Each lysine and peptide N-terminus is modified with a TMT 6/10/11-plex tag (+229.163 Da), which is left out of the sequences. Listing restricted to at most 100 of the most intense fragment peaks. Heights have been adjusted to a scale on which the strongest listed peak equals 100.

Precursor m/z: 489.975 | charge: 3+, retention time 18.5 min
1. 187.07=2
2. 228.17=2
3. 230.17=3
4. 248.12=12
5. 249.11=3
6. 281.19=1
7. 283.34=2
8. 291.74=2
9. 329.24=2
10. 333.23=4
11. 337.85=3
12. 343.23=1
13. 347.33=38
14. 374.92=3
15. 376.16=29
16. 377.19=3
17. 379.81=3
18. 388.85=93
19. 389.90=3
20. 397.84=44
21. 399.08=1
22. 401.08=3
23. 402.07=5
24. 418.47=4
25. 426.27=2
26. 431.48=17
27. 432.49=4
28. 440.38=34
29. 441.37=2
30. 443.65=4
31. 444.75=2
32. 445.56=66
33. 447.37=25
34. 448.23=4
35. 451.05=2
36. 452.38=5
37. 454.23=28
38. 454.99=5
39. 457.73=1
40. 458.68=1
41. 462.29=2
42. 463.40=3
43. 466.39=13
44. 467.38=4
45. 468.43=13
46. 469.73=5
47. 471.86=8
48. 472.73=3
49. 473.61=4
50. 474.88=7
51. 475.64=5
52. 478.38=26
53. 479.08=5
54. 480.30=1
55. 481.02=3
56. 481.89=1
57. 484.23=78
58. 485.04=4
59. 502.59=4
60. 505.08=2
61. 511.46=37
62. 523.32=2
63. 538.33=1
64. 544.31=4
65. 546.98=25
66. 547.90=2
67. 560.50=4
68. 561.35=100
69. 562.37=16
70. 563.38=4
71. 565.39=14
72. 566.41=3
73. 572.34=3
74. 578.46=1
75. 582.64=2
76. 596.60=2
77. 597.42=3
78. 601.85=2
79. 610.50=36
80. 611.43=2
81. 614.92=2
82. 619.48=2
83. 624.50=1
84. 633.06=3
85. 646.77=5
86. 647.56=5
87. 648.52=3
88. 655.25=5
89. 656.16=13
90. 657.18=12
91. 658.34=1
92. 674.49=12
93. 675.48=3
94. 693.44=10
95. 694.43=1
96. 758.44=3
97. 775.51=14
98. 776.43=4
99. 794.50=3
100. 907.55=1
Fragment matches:
376.16: y1 +K
447.37: y2 +A
561.35: y3 +N
674.49: y4 +I
337.85: y4 2+
775.51: y5 +T
452.38: y6 2+ +Q
329.24: b1 +V
466.39: b2 +H
565.39: b3 +V
693.44: b4 +Q
347.33: b4 2+
794.50: b5 +T
397.84: b5 2+
907.55: b6 +I
454.23: b6 2+
511.46: b7 2+ +N
546.98: b8 2+ +A
544.31: y3-NH3
484.23: parent-H2O 3+
377.19: y1 M+1
467.38: b2 M+1
562.37: y3 M+1
566.41: b3 M+1
694.43: b4 M+1
776.43: y5 M+1
Proposed sequence: VHVQTINAK (prob. 99%)
Modifications: only the fixed ones | Molecular formula: C60[13C]8H116N16[15N]2O17 | Share of listed intensity explained: 51% | Source protein: HAUS augmin-like complex subunit 2 (HAUS2, Q9NVX0) | Neutral mass: 1466.903 Da | Stretches of unproven order: none

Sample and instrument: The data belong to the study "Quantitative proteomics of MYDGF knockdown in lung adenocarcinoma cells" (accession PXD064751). Organism: Homo sapiens. Proteins were subjected to digestion with trypsin. The peptide ions were fragmented by CID; the mass spectrometer was Orbitrap Fusion Lumos. Low-resolution MS/MS; allow 0.5 m/z on fragment masses.